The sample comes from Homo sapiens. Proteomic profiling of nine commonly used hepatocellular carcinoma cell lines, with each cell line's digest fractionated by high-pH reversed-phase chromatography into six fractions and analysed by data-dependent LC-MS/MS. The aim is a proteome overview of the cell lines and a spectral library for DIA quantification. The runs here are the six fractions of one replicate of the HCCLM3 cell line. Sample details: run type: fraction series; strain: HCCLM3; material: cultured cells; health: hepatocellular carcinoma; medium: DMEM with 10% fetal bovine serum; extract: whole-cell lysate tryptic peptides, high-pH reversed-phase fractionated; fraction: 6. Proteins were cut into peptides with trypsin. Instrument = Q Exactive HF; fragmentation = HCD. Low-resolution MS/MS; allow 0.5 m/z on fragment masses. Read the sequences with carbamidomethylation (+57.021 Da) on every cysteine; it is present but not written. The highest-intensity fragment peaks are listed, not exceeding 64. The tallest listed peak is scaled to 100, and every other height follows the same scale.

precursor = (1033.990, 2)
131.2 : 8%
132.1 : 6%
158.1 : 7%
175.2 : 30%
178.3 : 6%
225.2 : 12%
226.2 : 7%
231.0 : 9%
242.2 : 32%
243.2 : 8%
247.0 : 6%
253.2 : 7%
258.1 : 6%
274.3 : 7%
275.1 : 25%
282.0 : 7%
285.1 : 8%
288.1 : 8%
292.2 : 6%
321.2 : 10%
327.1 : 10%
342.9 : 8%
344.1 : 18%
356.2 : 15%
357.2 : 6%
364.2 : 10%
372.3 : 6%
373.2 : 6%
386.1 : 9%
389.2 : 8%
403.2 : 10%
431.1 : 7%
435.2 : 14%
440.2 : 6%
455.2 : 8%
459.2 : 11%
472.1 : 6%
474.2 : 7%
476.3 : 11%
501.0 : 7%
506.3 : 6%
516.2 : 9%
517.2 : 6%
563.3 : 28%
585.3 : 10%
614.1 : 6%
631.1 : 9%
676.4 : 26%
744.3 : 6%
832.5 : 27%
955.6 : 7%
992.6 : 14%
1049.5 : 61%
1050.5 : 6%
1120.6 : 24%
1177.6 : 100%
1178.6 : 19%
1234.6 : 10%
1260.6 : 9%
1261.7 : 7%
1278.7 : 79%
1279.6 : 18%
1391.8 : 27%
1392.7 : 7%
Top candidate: LQNCCLTGAGCGVLSSTLR (prob. 99%)
Molecular formula: C82H143N27O29S3; Theoretical neutral mass: 2065.9707 Da; Cleavages seen: 15 of 18; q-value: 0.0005; Neutral mass: 2065.965 Da
Peaks accounted for: y12 (1177.6) | y13 (1278.7) | y10 (1049.5) | b2 (242.2) | y1 (175.2) | y5 (563.3) | y8 (832.5) | y14 (1391.8) | y6 or b5 (676.4) | y11 (1120.6) | y12 isotope (1178.6) | y13 isotope (1279.6) | b3 (356.2) | y9 (992.6) | b2-NH3 (225.2) | y4 (476.3) | y4-NH3 (459.2) | y13-H2O (1260.6) | b4 (516.2) | y3 (389.2) | y2 (288.1) | y1-NH3 (158.1) | y14 isotope (1392.7) | y3-NH3 (372.3) | y10 isotope (1050.5)